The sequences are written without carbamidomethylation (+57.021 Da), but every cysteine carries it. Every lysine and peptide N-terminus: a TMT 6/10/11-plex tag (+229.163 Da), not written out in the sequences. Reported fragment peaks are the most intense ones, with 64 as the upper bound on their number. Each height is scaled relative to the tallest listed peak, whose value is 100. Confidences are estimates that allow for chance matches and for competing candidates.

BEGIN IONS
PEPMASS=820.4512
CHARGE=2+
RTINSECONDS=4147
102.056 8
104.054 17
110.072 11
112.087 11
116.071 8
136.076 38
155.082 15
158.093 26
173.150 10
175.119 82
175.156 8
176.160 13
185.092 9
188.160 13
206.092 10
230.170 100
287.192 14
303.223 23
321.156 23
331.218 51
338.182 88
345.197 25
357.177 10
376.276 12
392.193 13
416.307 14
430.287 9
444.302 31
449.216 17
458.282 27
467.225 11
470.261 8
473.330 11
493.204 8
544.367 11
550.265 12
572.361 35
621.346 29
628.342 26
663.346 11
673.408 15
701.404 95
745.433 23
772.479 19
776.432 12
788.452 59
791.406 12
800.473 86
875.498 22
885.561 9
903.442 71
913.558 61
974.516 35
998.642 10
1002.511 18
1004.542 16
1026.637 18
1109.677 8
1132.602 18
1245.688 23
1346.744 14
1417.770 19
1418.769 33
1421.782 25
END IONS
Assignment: TLQEVLIM[+15.9949]EYR [0.99]
PTMs: oxidation on M8 | Formula: C70[13C]4H123N16[15N]O22S | Calculated monoisotopic mass: 1638.8854 Da | From protein: 3-hydroxyisobutyryl-CoA hydrolase, mitochondrial (Hibch, Q8QZS1) | Organism: Mus musculus | Residues whose order the peaks leave open: none
Annotation: {"102.056": "E immonium", "104.054": "M immonium", "112.087": "R-NH3 immonium", "136.076": "Y immonium", "158.093": "y1-NH3", "175.119": "y1", "230.170": "intact tag", "303.223": "a1", "321.156": "y2-NH3", "331.218": "b1", "338.182": "y2", "357.177": "internal QEV", "416.307": "a2", "444.302": "b2", "449.216": "y3-H2O", "467.225": "y3", "470.261": "internal LQEV", "544.367": "a3", "550.265": "y4-CH4SO", "572.361": "b3", "663.346": "y5-CH4SO", "673.408": "a4", "701.404": "b4", "772.479": "a5", "776.432": "y6-CH4SO", "788.452": "precursor-CH4SO(2+)", "800.473": "b5", "875.498": "y7-CH4SO", "885.561": "a6", "913.558": "b6", "998.642": "a7", "1004.542": "y8-CH4SO", "1026.637": "b7", "1109.677": "b8-CH4SO", "1132.602": "y9-CH4SO", "1245.688": "y10-CH4SO"}

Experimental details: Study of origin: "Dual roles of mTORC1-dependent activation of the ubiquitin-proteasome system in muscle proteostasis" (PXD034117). The origin of the sample is Mus musculus. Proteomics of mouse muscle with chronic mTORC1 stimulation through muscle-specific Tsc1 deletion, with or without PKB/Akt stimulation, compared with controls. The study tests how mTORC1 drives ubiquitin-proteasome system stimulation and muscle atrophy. Conditions of this sample: material: skeletal muscle. The protease here was trypsin. The experiment used Q Exactive HF as its mass spectrometer.